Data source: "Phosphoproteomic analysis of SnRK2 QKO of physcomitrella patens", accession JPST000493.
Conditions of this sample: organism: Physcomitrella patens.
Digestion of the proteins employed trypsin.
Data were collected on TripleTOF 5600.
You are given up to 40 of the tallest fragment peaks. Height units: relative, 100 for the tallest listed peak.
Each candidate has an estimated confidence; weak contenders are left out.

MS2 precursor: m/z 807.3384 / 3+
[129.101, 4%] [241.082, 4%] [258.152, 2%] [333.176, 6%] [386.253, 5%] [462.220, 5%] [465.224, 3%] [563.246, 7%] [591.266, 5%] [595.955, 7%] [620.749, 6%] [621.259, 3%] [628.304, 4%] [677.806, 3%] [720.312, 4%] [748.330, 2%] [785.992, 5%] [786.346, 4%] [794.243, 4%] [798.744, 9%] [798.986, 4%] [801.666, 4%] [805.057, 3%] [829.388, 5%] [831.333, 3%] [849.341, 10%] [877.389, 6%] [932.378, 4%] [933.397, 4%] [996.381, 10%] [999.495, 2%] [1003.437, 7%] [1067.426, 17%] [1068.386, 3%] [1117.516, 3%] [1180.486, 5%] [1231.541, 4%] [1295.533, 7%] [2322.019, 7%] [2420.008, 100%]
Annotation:
333.176 y3
462.220 y4
591.266 y5
720.312 y6
849.341 y7
996.381 y8
1067.426 y9
1180.486 y10
1295.533 y11
258.152 b2
386.253 b3
563.246 b9²⁺
620.749 b10²⁺
786.346 b13²⁺
129.101 y1-H2O
831.333 y7-H2O
1231.541 y11-CH4SO
628.304 b11-H3PO4²⁺
801.666 precursor-NH3³⁺
2420.008 precursor
ID: TRKPS[Phospho]M[Oxidation]DNVDLAM[Oxidation]EEEEGEK (confidence 0.98)
Modifications: phosphorylation on S5, oxidation on M6 and oxidation on M13
Molecular formula: C93H155N26O43PS2
Precursor mass error: +0.6 ppm
Bond coverage: 11 of 19